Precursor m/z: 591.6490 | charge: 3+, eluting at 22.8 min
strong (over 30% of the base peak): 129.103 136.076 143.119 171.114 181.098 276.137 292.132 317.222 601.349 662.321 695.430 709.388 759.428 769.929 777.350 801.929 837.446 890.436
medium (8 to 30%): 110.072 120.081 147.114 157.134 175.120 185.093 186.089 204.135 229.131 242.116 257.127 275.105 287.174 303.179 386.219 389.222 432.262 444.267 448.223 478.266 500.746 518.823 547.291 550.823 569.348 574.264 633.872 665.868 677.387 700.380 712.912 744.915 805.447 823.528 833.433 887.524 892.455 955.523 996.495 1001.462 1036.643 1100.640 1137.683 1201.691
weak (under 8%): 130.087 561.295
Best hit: VAGGASETGGVKPM[+15.9949]VIAGR (prob. 99%)
Modified residues: oxidation on M14
Chemical formula: C74H129N23O25S
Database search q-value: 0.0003
Stretches of unproven order: G9-V11, P13-I16, A17-G18
Fragment ions: 695.430 is y7-CH4SO, 143.119 is a2, 601.349 is y12(2+), 801.929 is y17(2+), 759.428 is y7, 769.929 is y17-CH4SO(2+), 709.388 is y14(2+), 171.114 is b2, 837.446 is y18(2+), 677.387 is y14-CH4SO(2+), 550.823 is y11(2+), 547.291 is b13-H2O(2+), 805.447 is y18-CH4SO(2+), 823.528 is y8-CH4SO, 175.120 is y1, 569.348 is y12-CH4SO(2+), 257.127 is internal AGGA, 665.868 is y13(2+), 186.089 is internal AGG, 1036.643 is y11-CH4SO, 633.872 is y13-CH4SO(2+), 1100.640 is y11, 518.823 is y11-CH4SO(2+), 1201.691 is y12, 887.524 is y8, 1137.683 is y12-CH4SO, 303.179 is y3, 700.380 is y14-H2O(2+), 744.915 is y15(2+), 444.267 is y8(2+)

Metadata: The biological material was derived from Drosophila melanogaster. S2 cells transfected with HA- or Flag-tagged Gox; RIPA lysis; immunoprecipitation with antibody magnetic beads; digestion; nanoLC C18 with LTQ-Orbitrap Velos Pro (CID, experiment 1) or Orbitrap Eclipse with Aurora column (HCD, experiments 2-3), data-dependent. Sample details: strain: Schneider 2 (S2) cells; material: cultured cells; medium: Sf-900II serum-free medium. enzyme=trypsin.